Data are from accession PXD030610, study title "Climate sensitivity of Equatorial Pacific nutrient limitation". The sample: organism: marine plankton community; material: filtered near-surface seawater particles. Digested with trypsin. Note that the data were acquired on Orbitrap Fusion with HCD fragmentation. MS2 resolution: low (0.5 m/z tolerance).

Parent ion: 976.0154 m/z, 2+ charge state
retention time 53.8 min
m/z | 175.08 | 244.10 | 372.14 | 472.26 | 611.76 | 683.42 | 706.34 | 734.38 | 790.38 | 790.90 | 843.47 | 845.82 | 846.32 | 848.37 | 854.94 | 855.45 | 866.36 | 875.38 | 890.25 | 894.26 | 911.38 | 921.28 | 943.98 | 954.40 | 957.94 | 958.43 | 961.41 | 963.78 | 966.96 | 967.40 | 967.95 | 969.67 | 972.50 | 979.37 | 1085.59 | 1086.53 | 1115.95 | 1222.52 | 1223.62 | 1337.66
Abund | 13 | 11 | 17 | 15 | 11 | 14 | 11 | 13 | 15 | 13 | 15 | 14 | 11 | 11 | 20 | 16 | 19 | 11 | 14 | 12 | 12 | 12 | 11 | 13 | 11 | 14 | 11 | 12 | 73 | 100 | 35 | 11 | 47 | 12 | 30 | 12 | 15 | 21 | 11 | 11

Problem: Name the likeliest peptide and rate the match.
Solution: EIELEDHIENTGVALIR
Est. probability: 99%
Lower-ranked matches: none found

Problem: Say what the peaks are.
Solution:
* 175.08 = y(1)+
* 372.14 = b(3)+
* 472.26 = y(4)+
* 611.76 = y(11)++ or b(10)++
* 734.38 = y(13)++
* 790.38 = y(14)++
* 843.47 = y(8)+
* 848.37 = b(7)-H2O+
* 854.94 = y(15)++
* 866.36 = b(7)+
* 911.38 = y(16)++
* 954.40 = y(9)-H2O+
* 961.41 = b(8)-H2O+
* 967.40 = p-H2O++
* 972.50 = y(9)+
* 979.37 = b(8)+
* 1085.59 = y(10)+
* 1086.53 = y(10)+ isotope
* 1222.52 = b(10)+
* 1223.62 = b(10)+ isotope
* 1337.66 = y(12)+

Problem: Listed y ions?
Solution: y1, y4, y8, y9, y10, y12, y13, y14, y15 and y16.

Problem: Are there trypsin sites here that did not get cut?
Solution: None were missed.